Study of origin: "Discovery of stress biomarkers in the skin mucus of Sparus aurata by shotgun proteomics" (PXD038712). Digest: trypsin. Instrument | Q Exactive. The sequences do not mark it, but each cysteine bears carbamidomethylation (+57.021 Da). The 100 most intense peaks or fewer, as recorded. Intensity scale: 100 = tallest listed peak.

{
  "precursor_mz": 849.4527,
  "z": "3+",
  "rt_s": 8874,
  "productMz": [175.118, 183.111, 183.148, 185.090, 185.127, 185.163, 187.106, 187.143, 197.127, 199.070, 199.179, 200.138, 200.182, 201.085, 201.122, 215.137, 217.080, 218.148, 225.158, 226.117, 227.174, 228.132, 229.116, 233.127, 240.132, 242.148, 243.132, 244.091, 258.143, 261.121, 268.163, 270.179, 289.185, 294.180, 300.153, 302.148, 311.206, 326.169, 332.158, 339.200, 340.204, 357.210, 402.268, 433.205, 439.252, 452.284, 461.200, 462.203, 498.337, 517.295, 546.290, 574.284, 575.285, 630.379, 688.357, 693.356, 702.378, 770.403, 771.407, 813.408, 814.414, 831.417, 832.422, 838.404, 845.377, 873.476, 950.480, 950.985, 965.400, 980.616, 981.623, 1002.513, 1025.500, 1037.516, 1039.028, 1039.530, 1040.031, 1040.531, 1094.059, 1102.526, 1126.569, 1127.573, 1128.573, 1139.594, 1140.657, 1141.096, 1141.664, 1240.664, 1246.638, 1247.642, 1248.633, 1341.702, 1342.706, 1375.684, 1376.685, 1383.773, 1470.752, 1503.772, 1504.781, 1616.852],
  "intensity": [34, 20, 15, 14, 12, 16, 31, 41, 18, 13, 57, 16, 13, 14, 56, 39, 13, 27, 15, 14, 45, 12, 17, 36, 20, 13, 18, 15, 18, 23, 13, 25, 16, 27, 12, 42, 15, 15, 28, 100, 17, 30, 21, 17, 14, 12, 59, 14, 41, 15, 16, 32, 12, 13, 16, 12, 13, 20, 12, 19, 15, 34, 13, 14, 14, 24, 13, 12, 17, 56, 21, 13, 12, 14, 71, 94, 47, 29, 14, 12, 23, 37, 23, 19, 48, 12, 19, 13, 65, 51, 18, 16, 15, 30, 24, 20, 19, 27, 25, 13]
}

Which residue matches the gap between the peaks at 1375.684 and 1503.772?
The gap comes to 128.088. The residue that fits is lysine (K), residue mass 128.095.

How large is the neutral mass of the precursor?
2545.336 Da, the result of (m/z minus 1.00728) times 3.

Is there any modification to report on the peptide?
None to report.

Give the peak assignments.
200.14 -> y2-H2O | 201.12 -> y2-NH3 | 218.15 -> y2 | 270.18 -> b3 | 289.19 -> y3 | 300.15 -> internal-DLA | 332.16 -> internal-PYA | 339.20 -> b4-H2O | 340.20 -> b4-H2O isotope | 357.21 -> b4 | 402.27 -> y4 | 452.28 -> b5-H2O | 461.20 -> internal-PYAE | 462.20 -> internal-PYAE isotope | 517.30 -> y5 | 574.28 -> internal-PYAEI | 575.29 -> internal-PYAEI isotope | 630.38 -> y6 | 702.38 -> internal-PYAEIK | 873.48 -> y8 | 950.48 -> b17-NH3++ | 950.99 -> b17-NH3++ isotope | 1002.51 -> y9 | 1039.03 -> y18++ | 1039.53 -> y18++ isotope | 1040.03 -> y18++ 2nd isotope | 1040.53 -> y18++ 3rd isotope | 1246.64 -> y11 | 1247.64 -> y11 isotope | 1375.68 -> y12 | 1376.69 -> y12 isotope | 1503.77 -> y13 | 1504.78 -> y13 isotope | 1616.85 -> y14

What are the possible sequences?
- GVISLPYAEIKEPFEGWLDLAAK (prob. 0.99)

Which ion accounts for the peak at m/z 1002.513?
mz=1002.513; ion=y9; description=the last 9 residues (EGWLDLAAK), charge 1+

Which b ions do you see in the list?
b3 and b4.

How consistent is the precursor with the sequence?
Since the calculated m/z is 849.4562, the error works out to -4.1 ppm.

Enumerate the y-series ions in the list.
y2, y3, y4, y5, y6, y8, y9, y11, y12, y13, y14 and y18.